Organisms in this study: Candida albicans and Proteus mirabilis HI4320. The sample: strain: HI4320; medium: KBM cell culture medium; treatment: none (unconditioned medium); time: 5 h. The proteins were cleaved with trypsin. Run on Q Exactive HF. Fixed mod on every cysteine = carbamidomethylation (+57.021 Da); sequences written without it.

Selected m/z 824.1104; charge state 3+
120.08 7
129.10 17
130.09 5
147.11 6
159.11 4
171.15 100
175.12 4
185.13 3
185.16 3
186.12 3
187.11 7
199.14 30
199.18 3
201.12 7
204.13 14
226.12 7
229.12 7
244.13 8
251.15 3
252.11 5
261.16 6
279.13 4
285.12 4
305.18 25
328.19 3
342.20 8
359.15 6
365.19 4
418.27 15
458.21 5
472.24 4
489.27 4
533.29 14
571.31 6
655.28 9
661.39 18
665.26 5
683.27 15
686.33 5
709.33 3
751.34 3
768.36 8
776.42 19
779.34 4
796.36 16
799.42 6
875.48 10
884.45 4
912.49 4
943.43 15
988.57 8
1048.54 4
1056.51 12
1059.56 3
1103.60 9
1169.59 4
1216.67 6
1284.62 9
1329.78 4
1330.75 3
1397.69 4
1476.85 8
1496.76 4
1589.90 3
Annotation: y1 147.11 | y2 204.13 | y3 305.18 | y4 418.27 | y5 533.29 | y6 661.39 | y7 776.42 | y8 875.48 | y9 988.57 | y10 1103.60 | y11 1216.67 | y13 1476.85 | b2 199.14 | y1-H2O 129.10 | y1-NH3 130.09 | y2-H2O 186.12 | y2-NH3 187.11 | y4-NH3²⁺ 201.12 | y16-NH3²⁺ 912.49 | a2 171.15 | LD internal 229.12 | DK internal 244.13 | HL internal 251.15 | NH internal 252.11 | LF internal 261.16 | DLV internal 328.19 | LLD internal 342.20 | DKD internal 359.15 | NHL internal 365.19 | DKDI internal 472.24 | FLLD internal 489.27 | Imm-F 120.08
Proposed sequence: VVSGGTENHLFLLDLVDKDITGK
Reliability: confident
Monoisotopic mass: 2469.3115 Da; Precursor mass error: -0.9 ppm; Backbone bonds with an ion: 13 of 22; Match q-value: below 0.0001; Species: Proteus mirabilis; Observed mass: 2469.309 Da; Residues the ladder does not order: S3-L10, F11-L12